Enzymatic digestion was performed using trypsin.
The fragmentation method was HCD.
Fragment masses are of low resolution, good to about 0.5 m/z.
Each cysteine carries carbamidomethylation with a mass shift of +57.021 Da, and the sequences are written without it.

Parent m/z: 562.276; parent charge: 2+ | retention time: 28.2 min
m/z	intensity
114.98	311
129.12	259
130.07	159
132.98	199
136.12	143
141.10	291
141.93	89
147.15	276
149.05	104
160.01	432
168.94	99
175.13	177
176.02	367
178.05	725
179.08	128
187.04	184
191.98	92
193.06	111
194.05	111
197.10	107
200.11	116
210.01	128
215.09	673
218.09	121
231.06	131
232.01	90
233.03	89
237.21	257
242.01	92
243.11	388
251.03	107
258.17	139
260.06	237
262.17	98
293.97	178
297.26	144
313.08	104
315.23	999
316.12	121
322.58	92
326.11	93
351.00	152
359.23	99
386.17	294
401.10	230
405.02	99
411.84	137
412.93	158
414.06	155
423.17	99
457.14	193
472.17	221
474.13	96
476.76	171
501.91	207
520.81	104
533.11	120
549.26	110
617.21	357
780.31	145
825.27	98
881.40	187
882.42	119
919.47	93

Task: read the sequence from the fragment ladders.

The precursor has m/z 562.276 and charge 2+, which gives a neutral mass of 1122.537 Da.

y ladder as read from the C-terminus, with water plus a proton (19.018) as the base:
y1 147.15: +128.13 = K/Q
y2 218.09: +70.94 = A
y3 315.23: +97.14 = P
y4 386.17: +70.94 = A
y5 457.14: +70.97 = A
y6 617.21: +160.07 = C(+57.02)
y7 780.31: +163.10 = Y
y8 881.40: +101.09 = T
Subtracting the last y ion from MH+: 242.14 = maybe E + L/I, or K/Q + N; order not shown

Partial sequence: [242.14]TYCAAPA(K/Q).

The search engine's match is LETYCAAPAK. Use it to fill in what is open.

242.14 Da is LE, whose residues add up to 242.127.
Calculated mass 1122.538 Da; observed 1122.537 Da.

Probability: 99%
Annotated peaks:
y1-H2O	129.12
immonium Y	136.12
y1	147.15
y2-H2O	200.11
a2	215.09
y2	218.09
b2	243.11
y3	315.23
b3-H2O	326.11
y4	386.17
y5	457.14
y6	617.21
y7	780.31
y8	881.40
y8 M+1	882.42